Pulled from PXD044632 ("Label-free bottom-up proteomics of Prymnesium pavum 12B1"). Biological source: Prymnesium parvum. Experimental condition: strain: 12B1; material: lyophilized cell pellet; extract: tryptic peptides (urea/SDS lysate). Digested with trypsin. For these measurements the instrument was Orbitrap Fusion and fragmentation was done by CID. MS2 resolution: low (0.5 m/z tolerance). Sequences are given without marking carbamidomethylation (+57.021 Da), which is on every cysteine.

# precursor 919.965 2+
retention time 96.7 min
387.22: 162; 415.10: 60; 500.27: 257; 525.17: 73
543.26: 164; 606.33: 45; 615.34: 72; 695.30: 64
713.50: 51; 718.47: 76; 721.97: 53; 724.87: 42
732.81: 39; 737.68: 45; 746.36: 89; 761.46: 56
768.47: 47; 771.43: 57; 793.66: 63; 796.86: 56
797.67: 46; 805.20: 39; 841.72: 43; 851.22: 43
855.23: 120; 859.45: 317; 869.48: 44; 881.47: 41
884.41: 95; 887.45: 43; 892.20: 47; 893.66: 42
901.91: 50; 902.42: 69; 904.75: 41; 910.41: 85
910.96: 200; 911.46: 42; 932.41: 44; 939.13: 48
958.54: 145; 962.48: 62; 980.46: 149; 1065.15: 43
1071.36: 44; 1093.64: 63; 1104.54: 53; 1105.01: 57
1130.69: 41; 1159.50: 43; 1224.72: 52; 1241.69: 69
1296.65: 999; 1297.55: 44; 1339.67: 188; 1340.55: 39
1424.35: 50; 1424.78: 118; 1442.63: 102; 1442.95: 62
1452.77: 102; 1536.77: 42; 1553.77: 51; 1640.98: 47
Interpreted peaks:
387.22	y3+ +PDR
500.27	y4+ +I
615.34	y5+ +D
746.36	y6+ +M
859.45	y7+ +L
958.54	y8+ +V
1296.65	y11+ +PQL
1424.78	y12+ +Q
1553.77	y13+ +E
1640.98	y14+ +S
869.48	y15++ +P
415.10	b4+
543.26	b5+ +Q
768.47	b7+ +PQ
881.47	b8+ +L
980.46	b9+ +V
1093.64	b10+ +L
1224.72	b11+ +M
1339.67	b12+ +D
1452.77	b13+ +I
1536.77	y13-NH3+
525.17	b5-H2O+
962.48	b9-H2O+
910.96	parent-H2O++
1297.55	y11+ 13C
1340.55	b12+ 13C
Best hit: TPSEQPQLVLMDIPDR
Estimated confidence: high, 99%
PTMs: none
Monoisotopic mass: 1837.9244 Da
Backbone bonds with an ion: 12 of 15
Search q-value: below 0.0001
From protein: Thioredoxin domain-containing protein (AB1Y20_001130, A0AB34KCP5)
Species: Prymnesium parvum
Precursor neutral mass: 1837.915 Da
Residues whose order the peaks leave open: P6-Q7, P14-R16